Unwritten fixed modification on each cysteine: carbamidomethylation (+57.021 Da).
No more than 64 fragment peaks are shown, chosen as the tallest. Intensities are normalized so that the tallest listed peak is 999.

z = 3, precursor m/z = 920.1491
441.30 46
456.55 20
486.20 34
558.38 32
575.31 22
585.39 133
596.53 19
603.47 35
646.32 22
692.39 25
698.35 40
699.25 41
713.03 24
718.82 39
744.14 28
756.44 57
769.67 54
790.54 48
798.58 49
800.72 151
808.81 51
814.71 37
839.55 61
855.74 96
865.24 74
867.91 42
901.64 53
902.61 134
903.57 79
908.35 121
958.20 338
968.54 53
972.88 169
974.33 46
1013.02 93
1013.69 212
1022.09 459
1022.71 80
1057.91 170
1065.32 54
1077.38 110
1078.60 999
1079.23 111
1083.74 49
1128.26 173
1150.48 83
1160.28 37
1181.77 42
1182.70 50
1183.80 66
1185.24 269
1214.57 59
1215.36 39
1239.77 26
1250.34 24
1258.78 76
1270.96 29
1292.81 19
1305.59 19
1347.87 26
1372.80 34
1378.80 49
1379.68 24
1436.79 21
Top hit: ELFNVIQADEIGADIITCPADVVKK (90%)
Mods: only the fixed ones
Share of listed intensity explained: 53%
Cleavages seen: 10 of 24
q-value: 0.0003
From protein: Transaldolase (NWMN_1672, A0A0H3K955)
Position in protein: 181-205
Order taken from the database: E1-L2, A8-D9, G12-C18, P19-K25
Annotated peaks: b4-H2O at 486.20; b5-H2O at 585.39; b5 at 603.47; b6-H2O at 698.35; y14(2+) at 744.14; y7 at 756.44; y15(2+) at 800.72; y16(2+) at 865.24; y18(2+) at 958.20; y19-H2O(2+) at 1013.02; y19(2+) at 1022.09; b20-H2O(2+) at 1077.38; y20(2+) at 1078.60; y21(2+) at 1128.26; y22(2+) at 1185.24; y23(2+) at 1258.78

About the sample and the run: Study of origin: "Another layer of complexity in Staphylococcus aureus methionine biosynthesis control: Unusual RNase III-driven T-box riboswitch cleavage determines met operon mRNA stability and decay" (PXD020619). Organism(s): Staphylococcus aureus subsp. aureus str. Newman. The sample was digested using trypsin. MS2 resolution: low (0.5 m/z tolerance).